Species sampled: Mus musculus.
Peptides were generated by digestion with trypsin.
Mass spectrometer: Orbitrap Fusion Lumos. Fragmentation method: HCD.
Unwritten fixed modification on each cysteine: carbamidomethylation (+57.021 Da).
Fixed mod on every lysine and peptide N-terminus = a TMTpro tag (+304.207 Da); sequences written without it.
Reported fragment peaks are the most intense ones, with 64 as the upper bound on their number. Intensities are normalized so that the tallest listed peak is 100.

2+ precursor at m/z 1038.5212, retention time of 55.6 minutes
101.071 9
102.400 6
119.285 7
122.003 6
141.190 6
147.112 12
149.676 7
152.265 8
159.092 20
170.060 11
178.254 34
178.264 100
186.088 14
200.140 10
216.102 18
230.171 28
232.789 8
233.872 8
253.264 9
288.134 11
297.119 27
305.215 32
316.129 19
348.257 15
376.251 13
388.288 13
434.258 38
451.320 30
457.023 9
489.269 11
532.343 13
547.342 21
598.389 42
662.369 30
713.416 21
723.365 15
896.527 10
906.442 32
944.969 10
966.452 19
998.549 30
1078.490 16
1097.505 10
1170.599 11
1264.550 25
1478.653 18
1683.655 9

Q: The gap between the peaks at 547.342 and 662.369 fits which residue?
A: The gap is 115.027, which matches aspartate (D), residue mass 115.027.

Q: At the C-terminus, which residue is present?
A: K, lysine.

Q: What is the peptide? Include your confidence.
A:
#1 ELDEN[+0.9840]GDGEVDFK: firm, 98%

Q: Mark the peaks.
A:
598.389 y(2)+
434.258 b(1)+
906.442 b(5)+
305.215 tag ion
451.320 y(1)+
998.549 y(6)+
662.369 b(3)+
1264.550 b(9)+
547.342 b(2)+
713.416 y(3)+
1478.653 b(11)+
1078.490 b(7)+
1170.599 y(8)+

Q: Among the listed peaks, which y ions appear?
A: y1, y2, y3, y6 and y8.

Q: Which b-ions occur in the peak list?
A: b1, b2, b3, b5, b7, b9 and b11.

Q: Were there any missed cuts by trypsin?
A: There are none.

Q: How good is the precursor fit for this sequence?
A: Error in ppm: +4.2 (calculated m/z 1038.5169).